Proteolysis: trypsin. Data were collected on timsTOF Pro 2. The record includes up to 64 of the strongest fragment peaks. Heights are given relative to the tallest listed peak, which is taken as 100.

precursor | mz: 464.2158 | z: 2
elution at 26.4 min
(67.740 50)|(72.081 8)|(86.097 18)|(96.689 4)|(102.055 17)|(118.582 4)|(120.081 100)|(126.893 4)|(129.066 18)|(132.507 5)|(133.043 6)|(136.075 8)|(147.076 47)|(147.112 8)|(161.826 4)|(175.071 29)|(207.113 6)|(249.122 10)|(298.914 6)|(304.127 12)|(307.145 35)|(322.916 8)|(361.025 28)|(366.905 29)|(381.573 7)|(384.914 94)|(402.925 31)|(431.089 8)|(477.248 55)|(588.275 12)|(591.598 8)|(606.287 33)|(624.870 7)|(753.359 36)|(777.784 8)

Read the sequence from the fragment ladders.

The precursor appears at m/z 464.2158 with charge 2+; its neutral mass is 926.417 Da.

y-ion ladder, read starting at the C-terminus, from H2O plus a proton (19.018):
y1 147.112: +128.094 = K
y2 307.145: +160.033 = C(+57.02)
y4 477.248: +170.103 = possibly A + V, or G + L/I
y5 606.287: +129.039 = E
y6 753.359: +147.072 = F
Whole peptide (MH+) minus the last y ion: 174.07 = perhaps S + S

From these steps alone: [174.07 Da]FE[170.103 Da]C[Carbamidomethyl]K.

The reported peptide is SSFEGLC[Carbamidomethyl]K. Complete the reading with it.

The gap of 174.07 is SS, calculated 174.064.
The gap of 170.103 is GL, calculated 170.106.
Calculated mass 926.417 Da; observed 926.417 Da.

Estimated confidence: 98%
Fragment annotation: {"86.097": "imm(L/I)", "102.055": "imm(E)", "120.081": "imm(F)", "133.043": "imm(C(cam))", "147.076": "a2", "147.112": "y1", "175.071": "b2", "304.127": "b3-H2O", "307.145": "y2", "477.248": "y4", "588.275": "y5-H2O", "606.287": "y5", "753.359": "y6"}